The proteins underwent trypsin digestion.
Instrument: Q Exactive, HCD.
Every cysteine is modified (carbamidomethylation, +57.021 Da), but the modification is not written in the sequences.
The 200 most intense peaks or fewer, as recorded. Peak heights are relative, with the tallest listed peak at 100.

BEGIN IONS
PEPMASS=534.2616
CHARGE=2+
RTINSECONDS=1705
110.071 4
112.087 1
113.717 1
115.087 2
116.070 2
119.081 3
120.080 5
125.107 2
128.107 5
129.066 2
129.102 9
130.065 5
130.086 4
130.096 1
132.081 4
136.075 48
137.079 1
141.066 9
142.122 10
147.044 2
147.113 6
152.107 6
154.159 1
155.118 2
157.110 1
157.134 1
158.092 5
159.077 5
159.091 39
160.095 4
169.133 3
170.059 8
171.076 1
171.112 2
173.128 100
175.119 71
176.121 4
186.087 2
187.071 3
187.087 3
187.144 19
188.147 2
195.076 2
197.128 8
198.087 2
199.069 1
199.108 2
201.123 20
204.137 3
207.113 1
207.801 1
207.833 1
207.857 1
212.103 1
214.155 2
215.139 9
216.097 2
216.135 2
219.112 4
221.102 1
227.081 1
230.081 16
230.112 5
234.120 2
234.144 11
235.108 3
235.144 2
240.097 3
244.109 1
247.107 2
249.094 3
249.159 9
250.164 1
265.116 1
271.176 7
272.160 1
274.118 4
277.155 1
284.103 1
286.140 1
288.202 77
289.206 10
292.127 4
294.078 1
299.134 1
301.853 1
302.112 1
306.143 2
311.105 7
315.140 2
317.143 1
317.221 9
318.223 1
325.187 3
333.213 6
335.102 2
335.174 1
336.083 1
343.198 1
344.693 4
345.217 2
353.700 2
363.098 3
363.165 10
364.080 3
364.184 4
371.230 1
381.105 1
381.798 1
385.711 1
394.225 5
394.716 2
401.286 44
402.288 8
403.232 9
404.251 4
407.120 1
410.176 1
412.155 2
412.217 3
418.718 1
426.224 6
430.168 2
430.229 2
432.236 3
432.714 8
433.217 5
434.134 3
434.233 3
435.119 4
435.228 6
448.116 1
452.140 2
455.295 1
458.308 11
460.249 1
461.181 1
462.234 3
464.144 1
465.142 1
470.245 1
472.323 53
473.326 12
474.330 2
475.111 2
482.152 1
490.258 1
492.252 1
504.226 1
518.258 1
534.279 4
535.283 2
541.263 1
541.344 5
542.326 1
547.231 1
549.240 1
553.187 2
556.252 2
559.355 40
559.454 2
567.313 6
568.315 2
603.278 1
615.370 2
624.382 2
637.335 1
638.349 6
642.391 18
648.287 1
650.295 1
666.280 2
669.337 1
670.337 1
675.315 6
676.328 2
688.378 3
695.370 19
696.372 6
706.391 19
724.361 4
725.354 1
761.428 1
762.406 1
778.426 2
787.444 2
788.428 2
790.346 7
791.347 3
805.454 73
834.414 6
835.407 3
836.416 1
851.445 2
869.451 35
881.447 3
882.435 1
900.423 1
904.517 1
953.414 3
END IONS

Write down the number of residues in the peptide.
Length: 10 residues.

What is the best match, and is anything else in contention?
ADWGAYAVSK
Confidence: very high

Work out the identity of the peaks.
mz,ion
129.102,y1-H2O
130.086,y1-NH3
136.075,immonium Y
137.079,immonium Y isotope
147.113,y1
159.077,a2
159.091,immonium W
160.095,immonium W isotope
187.071,b2
216.135,y2-H2O
234.144,y2
333.213,y3
404.251,y4
430.168,b4
432.714,y8-NH3²⁺
433.217,y8-NH3²⁺ isotope
567.313,y5
568.315,y5 isotope
638.349,y6
695.370,y7
696.372,y7 isotope
881.447,y8

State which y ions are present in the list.
y1, y2, y3, y4, y5, y6, y7 and y8.

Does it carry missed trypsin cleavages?
None present.

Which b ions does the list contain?
b2 and b4.